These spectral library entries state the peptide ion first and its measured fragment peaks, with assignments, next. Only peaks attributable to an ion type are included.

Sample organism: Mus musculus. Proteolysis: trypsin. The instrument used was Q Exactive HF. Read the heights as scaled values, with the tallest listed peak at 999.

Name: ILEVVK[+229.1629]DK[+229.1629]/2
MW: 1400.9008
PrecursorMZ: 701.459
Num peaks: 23
199.181 286 a2
227.175 293 b2
230.170 999 whole tag
342.202 51 int. LEV
356.218 233 b3
376.276 720 y1
427.291 34 a4
441.271 24 int. LEVV
455.286 51 b4
473.292 58 y2-H2O
474.317 74 y4^2+
491.303 183 y2
523.852 122 y5^2+
572.361 34 int. VK[+229.1629]D
588.374 110 y6^2+
644.916 124 y7^2+
671.429 36 int. VVK[+229.1629]D
848.560 105 y3
911.613 80 b6
947.629 98 y4
1026.640 134 b7
1046.697 41 y5
1175.740 45 y6
Confidence: confident, 99%

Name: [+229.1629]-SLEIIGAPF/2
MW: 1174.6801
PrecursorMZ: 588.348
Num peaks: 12
120.081 54 imm F
230.170 230 whole tag
263.139 720 y2
317.202 247 b1
402.292 53 a2
430.286 176 b2
531.334 164 a3
559.329 999 b3
644.418 137 a4
672.414 458 b4
785.496 77 b5
842.517 156 b6
Confidence: confident, 99%

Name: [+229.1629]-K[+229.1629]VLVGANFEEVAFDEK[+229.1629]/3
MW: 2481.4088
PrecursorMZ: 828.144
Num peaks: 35
120.081 326 imm F
157.098 38 int. VG
228.135 50 int. VGA
230.171 999 whole tag
241.082 38 int. EE-H2O
249.124 69 int. FE-CO
259.093 43 int. EE
277.119 35 int. FE
294.218 53 b1^2+
343.753 135 b2^2+
376.277 570 y1
391.162 36 int. NFE
400.295 254 b3^2+
406.161 33 int. FEE
449.829 175 b4^2+
478.340 214 b5^2+
487.309 47 y2-H2O
505.320 283 y2
513.859 176 b6^2+
559.434 35 a1
570.880 479 b7^2+
587.430 129 b1
620.347 155 y3
644.415 130 b8^2+
686.498 98 b2
708.936 205 b9^2+
767.416 151 y4
773.456 85 b10^2+
799.584 95 b3
838.453 203 y5
898.651 65 b4
937.520 63 y6
955.673 64 b5
1026.709 42 b6
1140.753 72 b7
Confidence: confident, 99%